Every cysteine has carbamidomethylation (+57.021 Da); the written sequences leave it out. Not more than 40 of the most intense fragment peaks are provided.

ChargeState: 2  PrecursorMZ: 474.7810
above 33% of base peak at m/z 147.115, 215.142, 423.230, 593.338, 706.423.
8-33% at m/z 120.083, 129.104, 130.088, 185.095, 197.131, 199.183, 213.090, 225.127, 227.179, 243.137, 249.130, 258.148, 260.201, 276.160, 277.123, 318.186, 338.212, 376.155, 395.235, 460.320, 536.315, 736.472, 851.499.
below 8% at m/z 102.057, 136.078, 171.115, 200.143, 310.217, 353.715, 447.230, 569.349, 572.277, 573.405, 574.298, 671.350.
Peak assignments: {"a1": 102.057, "immonium F": 120.083, "y1-H2O": 129.104, "y1-NH3": 130.088, "y1": 147.115, "int(IG)": 171.115, "int(LI-CO)": 199.183, "a2": 215.142, "b2-H2O": 225.127, "int(LI)": 227.179, "b2": 243.137, "y2-H2O": 258.148, "y2": 276.160, "int(FE)": 277.123, "int(GLF)": 318.186, "b3-H2O": 338.212, "y6²⁺": 353.715, "b4-H2O": 395.235, "y3": 423.230, "int(GLFE)": 447.230, "y4": 536.315, "y5": 593.338, "y6": 706.423}
Matches:
1) ELIGLFEK	99%
Mods: none; Bond coverage: 6 of 7; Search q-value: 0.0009; Taxon: Brochothrix thermosphacta; Neutral mass: 947.547 Da; Order not fixed by the main ion series: E1-L2

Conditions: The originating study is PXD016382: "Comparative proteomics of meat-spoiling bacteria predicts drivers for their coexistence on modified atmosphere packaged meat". Sample details: material: bacterial cells; medium: meat simulation medium; time: exponential growth phase. The digest was prepared with trypsin. Fragment spectra were generated by HCD and measured on Q Exactive HF-X.